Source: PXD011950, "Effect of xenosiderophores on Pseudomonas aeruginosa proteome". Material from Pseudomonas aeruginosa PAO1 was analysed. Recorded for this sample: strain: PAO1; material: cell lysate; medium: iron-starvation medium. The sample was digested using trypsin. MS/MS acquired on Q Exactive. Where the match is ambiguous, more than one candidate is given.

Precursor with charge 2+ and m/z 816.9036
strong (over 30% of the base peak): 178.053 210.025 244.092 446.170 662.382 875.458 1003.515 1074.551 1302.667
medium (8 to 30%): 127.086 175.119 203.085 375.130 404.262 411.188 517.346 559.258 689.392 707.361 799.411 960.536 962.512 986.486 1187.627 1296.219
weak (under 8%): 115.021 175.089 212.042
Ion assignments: a2 at 175.089 | y1 at 175.119 | b2 at 203.085 | internal-QD at 244.092 | internal-MQD at 375.130 | y3 at 404.262 | b4 at 446.170 | y4 at 517.346 | b5 at 559.258 | y6 at 689.392 | y8 at 875.458 | y9-NH3 at 986.486 | y9 at 1003.515 | y10 at 1074.551 | y11 at 1187.627 | y12 at 1302.667
Suggested sequence: AMQDIAQGEGDLTKR, 99%
Theoretical neutral mass: 1631.7937 Da
Precursor mass error: -0.7 ppm
Precursor neutral mass: 1631.793 Da
Residues the ladder does not order: A1-M2, G8-E9, G10-D11, T13-K14